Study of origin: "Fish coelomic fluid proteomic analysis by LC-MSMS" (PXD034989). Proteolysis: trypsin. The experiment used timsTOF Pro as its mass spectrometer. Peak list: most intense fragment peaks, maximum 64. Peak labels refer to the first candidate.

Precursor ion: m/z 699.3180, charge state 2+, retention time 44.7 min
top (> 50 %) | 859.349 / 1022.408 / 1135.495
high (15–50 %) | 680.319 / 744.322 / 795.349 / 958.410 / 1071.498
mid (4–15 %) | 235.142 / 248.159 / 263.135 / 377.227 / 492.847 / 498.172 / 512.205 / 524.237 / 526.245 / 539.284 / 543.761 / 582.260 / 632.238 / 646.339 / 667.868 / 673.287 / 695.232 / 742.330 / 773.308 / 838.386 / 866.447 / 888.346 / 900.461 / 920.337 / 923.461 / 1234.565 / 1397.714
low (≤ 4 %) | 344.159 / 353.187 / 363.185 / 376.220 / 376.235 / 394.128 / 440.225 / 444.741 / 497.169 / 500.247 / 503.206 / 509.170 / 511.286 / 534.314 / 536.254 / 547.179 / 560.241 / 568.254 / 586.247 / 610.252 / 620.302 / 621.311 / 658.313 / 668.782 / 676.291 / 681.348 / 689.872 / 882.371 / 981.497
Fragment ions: 235.142 is a2, 248.159 is y2, 263.135 is b2, 363.185 is y3, 376.220 is b3, 497.169 is internal-YDAM(+15.99), 511.286 is a4, 526.245 is y4, 536.254 is y9-CH4SO++, 539.284 is b4, 568.254 is y9++, 673.287 is y5, 680.319 is y6-CH4SO, 744.322 is y6, 795.349 is y7-CH4SO, 859.349 is y7, 958.410 is y8-CH4SO, 1022.408 is y8, 1071.498 is y9-CH4SO, 1135.495 is y9, 1234.565 is y10
Hits:
1. YVLYDAM(+15.99)YDTK, probability 99%
Mods: oxidation on M7 | Mass error: -0.4 ppm | Matched intensity: 69% | Bonds covered: 9 of 10 | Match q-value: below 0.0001 | From protein: Cofilin-2-like isoform X1 (LOC113114163, A0A6P6QUC6) | Residues: 114-124 | Precursor neutral mass: 1396.621 Da